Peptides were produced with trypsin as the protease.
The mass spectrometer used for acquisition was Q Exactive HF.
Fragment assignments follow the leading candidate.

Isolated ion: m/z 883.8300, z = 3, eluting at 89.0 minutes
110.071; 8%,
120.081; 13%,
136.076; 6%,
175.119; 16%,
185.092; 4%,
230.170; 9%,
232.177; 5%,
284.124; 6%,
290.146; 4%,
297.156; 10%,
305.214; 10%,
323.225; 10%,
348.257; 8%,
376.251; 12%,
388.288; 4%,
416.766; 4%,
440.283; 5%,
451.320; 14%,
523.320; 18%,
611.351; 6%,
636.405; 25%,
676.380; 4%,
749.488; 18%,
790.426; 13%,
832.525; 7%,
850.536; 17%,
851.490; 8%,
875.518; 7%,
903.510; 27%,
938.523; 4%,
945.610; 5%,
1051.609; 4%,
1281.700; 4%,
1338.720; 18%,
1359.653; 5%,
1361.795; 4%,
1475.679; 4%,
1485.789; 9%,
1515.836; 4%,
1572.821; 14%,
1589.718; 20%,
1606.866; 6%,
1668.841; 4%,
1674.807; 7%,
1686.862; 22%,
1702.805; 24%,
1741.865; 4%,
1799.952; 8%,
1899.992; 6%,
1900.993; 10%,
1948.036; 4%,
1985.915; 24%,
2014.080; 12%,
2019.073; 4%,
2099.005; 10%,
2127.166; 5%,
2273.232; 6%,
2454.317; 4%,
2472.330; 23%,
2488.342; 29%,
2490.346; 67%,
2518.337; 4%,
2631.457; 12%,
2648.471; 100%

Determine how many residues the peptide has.
18 residues long.

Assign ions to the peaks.
m/z 175.119: y(1) +R
m/z 290.146: y(2) +D
m/z 851.490: y(4) +K[+304.2071]E
m/z 938.523: y(5) +S
m/z 1051.609: y(6) +L
m/z 1281.700: y(8) +TE
m/z 1338.720: y(9) +G
m/z 1485.789: y(10) +F
m/z 1572.821: y(11) +S
m/z 1686.862: y(12) +N
m/z 1799.952: y(13) +I
m/z 1900.993: y(14) +T
m/z 2014.080: y(15) +I
m/z 2127.166: y(16) +I
m/z 376.251: b(1) +[+304.2071]-A
m/z 523.320: b(2) +F
m/z 636.405: b(3) +I
m/z 749.488: b(4) +I
m/z 850.536: b(5) +T
m/z 1668.841: y(12)-18
m/z 832.525: b(5)-18
m/z 945.610: b(6)-18
m/z 348.257: a(1)
m/z 120.081: imm F
m/z 305.214: cleaved tag

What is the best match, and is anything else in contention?
[+304.2071]-AFIITINSFGTELSK[+304.2071]EDR (0.99)

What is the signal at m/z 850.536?
m/z 850.536 corresponds to b(5), i.e. the first 5 residues (AFIIT), charge 1+.

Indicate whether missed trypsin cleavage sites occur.
1, located after K15.

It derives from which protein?
ATPase H+ transporting V0 subunit D1 (Atp6v0d1, F7FFW7), residues 282 to 299.